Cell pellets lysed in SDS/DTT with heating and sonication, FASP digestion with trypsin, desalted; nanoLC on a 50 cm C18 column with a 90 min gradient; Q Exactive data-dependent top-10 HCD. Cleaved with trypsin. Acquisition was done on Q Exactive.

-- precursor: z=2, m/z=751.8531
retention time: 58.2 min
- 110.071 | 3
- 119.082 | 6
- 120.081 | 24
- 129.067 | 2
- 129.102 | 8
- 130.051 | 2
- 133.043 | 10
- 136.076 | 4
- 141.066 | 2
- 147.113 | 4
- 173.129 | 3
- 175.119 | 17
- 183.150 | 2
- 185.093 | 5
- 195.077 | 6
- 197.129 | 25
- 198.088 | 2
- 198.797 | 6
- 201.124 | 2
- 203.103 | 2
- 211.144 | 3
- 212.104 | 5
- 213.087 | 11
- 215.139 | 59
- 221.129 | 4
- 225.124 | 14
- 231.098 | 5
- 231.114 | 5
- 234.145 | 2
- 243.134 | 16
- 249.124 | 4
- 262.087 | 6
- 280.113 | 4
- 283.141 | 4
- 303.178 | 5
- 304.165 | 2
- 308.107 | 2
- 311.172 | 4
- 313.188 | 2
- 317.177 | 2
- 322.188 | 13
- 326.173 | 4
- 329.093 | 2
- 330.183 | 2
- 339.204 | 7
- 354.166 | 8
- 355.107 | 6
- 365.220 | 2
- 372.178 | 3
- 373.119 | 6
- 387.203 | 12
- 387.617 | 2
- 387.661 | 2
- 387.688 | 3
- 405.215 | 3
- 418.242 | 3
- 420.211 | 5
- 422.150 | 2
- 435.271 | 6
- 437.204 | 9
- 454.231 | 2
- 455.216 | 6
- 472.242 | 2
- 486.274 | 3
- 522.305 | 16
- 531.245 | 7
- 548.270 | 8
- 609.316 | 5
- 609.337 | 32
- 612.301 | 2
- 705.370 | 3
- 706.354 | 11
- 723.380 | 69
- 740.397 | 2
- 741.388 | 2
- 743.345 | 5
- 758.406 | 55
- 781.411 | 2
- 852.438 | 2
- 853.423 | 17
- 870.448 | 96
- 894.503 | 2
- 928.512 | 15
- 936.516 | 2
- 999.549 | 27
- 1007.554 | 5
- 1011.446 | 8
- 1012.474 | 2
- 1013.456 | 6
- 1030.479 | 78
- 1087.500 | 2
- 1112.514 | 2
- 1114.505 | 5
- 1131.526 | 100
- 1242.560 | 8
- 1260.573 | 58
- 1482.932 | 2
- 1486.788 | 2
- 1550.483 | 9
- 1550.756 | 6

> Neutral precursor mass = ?
The m/z less the proton mass (1.00728), all multiplied by 2, is 1501.692 Da.

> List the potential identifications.
ELETC(cam)FNSSLFR (prob. 0.99)

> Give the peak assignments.
Imm-F	120.081
Imm-C(cam)	133.043
internal SL-CO	173.129
y1	175.119
internal SL	201.124
internal ET-CO	203.103
internal ET-H2O	213.087
a2	215.139
b2-H2O	225.124
internal ET	231.098
b2	243.134
internal TC(cam)	262.087
internal C(cam)F-CO	280.113
internal C(cam)F	308.107
y2	322.188
b3-H2O	354.166
b3	372.178
y3-NH3	418.242
internal C(cam)FN	422.150
y3	435.271
b4-H2O	455.216
y4	522.305
y5	609.337
y6-H2O	705.370
y6-NH3	706.354
y6	723.380
parent-NH3²⁺	743.345
y7-H2O	852.438
y7-NH3	853.423
y7	870.448
y8-H2O	1012.474
y8-NH3	1013.456
y8	1030.479
y9-NH3	1114.505
y9	1131.526
y10-H2O	1242.560
y10	1260.573
Probable co-eluting peptide: GVFTVAGIPIQGSEK (2+), giving y1 147.113, b3 304.165, b4 405.215, y4 420.211, y5 548.270, y7 758.406, y9 928.512, y10 999.549